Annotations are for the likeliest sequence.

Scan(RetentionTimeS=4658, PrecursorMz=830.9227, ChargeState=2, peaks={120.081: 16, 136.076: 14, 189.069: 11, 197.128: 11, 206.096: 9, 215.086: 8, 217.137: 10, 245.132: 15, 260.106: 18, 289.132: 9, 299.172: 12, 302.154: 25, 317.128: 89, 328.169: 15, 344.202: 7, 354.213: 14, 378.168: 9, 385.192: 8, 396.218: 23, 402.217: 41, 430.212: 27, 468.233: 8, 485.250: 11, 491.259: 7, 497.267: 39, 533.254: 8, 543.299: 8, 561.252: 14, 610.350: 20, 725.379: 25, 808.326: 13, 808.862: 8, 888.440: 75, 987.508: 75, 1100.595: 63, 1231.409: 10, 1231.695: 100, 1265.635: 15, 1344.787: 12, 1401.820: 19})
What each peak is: 396.218 is y3+ +NEK(+6.02), 497.267 is y4+ +T, 610.350 is y5+ +I, 725.379 is y6+ +D, 888.440 is y7+ +Y, 987.508 is y8+ +V, 1100.595 is y9+ +L, 260.106 is b3+ +GAM, 317.128 is b4+ +G, 430.212 is b5+ +I, 561.252 is b6+ +M, 1265.635 is b12+, 485.250 is y8-H2O++, 289.132 is a4+, 402.217 is a5+, 533.254 is a6+, 189.069 is int MG, 217.137 is int IM-CO, 245.132 is int IM, 302.154 is int MGI, 344.202 is int MLV, 378.168 is int VYD, 136.076 is Y immonium
Plausible peptides:
- GAMGIMLVYDITNEK(+6.02): almost certain
Modifications: a heavy SILAC label on K15
Formula: C66[13C]6H119N17O23S2
Monoisotopic mass: 1659.8307 Da
Matched intensity: 70%
Residues the ladder does not order: G1-M3, N13-K15

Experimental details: The origin of the sample is Homo sapiens. SILAC-labelled (Arg10/Lys6 vs light) human kidney cells treated with 1 mM MG132 for 16 h; urea lysis, Lys-C/trypsin digestion, anti-K-ε-GG ubiquitin remnant enrichment, nanoLC-MS/MS on Orbitrap Elite. Recorded for this sample: material: kidney cells; treatment: proteasome inhibitor MG132; dose: 1 mM; time: 16 hours; medium: SILAC DMEM with 10% dialyzed fetal bovine serum; extract: K-ε-GG ubiquitin remnant peptide enrichment; method: SILAC (heavy Arg10/Lys6 vs light), Orbitrap Elite; silac mix: ASB11 overexpression (heavy) vs empty vector (light). Peptides were produced with trypsin as the protease. The fragmentation method was HCD.